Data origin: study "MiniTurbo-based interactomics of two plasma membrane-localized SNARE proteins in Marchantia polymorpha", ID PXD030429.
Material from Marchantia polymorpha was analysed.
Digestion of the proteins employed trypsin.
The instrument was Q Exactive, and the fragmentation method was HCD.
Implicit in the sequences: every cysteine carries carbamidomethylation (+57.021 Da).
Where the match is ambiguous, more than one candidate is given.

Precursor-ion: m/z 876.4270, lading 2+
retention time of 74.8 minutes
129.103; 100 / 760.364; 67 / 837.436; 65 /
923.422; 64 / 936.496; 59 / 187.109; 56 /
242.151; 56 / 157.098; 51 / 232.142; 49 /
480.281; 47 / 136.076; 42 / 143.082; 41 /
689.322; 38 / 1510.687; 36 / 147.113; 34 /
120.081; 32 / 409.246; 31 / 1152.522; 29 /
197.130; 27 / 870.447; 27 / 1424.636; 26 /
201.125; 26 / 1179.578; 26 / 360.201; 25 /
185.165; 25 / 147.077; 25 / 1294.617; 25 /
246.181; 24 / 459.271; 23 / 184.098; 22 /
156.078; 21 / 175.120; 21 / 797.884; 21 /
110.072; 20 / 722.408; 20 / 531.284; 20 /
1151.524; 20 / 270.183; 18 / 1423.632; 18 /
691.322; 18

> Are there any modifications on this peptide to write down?
Modifications to report: none.

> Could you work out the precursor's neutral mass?
In daltons, 1750.839, from (m/z − 1.00728) × 2.

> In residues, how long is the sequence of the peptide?
16 residues long.

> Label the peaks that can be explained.
y1 +K at 147.11 | y2 +V at 246.18 | y3 +Y at 409.25 | y4 +A at 480.28 | y6 +LE at 722.41 | y7 +D at 837.44 | y8 +V at 936.50 | y10 +NE at 1179.58 | y11 +D at 1294.62 | y13 +SE at 1510.69 | b2 +AA at 143.08 | b3 +V at 242.15 | y1-H2O at 129.10 | immonium Y at 136.08

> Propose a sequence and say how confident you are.
AAVSEDNEVDLEAYVK
Estimated confidence: 90%

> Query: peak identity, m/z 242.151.
Peak m/z 242.151 -> b3: the first 3 residues (AAV), charge 1+.